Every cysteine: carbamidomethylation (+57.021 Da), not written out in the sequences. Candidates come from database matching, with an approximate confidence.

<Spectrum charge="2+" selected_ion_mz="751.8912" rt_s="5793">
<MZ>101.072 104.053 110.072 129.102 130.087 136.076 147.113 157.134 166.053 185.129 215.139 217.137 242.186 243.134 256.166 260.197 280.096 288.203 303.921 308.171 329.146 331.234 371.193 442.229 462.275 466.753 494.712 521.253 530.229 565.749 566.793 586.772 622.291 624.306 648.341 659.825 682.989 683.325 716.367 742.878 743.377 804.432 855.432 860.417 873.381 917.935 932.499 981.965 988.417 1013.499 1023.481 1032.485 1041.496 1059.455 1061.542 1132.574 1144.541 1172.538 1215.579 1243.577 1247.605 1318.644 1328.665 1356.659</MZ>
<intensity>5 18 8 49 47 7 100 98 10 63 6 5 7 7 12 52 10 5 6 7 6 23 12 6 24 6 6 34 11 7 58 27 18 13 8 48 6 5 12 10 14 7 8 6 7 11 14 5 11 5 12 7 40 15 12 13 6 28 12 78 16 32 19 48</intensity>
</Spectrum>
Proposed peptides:
- AIADAEQRGEMAIK (confidence 0.70)
- AIADAEQRGEMALK (confidence 0.30)
The sequence fits with Ile and with Leu.
Peak assignments for the leading candidate: imm(Q) at 101.07 | imm(M) at 104.05 | y1-H2O+ at 129.10 | y1-NH3+ at 130.09 | y1+ at 147.11 | a2+ at 157.13 | b2+ at 185.13 | y2-H2O+ at 242.19 | b3+ at 256.17 | y2+ at 260.20 | internal AEQ at 329.15 | y3+ at 331.23 | b4+ at 371.19 | b5+ at 442.23 | y4+ at 462.28 | y8++ at 466.75 | b10++ at 521.25 | y10++ at 566.79 | b11++ at 586.77 | b12++ at 622.29 | y11++ at 624.31 | y6+ at 648.34 | y12++ at 659.83 | y13++ at 716.37 | p-H2O++ at 742.88 | p-NH3++ at 743.38 | y7+ at 804.43 | b8+ at 855.43 | y8+ at 932.50 | a10+ at 1013.50 | b10-H2O+ at 1023.48 | b10+ at 1041.50 | y9+ at 1061.54 | y10+ at 1132.57 | a11+ at 1144.54 | b11+ at 1172.54 | a12+ at 1215.58 | b12+ at 1243.58 | y11+ at 1247.61 | y12+ at 1318.64 | a13+ at 1328.67 | b13+ at 1356.66

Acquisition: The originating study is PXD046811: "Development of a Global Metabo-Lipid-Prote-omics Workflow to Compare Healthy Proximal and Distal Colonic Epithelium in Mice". The biological material was derived from Mus musculus. Conditions of this sample: genotype: wild type; health: healthy. Peptides were generated by digestion with trypsin. Tandem mass spectra were obtained on Q Exactive HF-X by means of HCD fragmentation.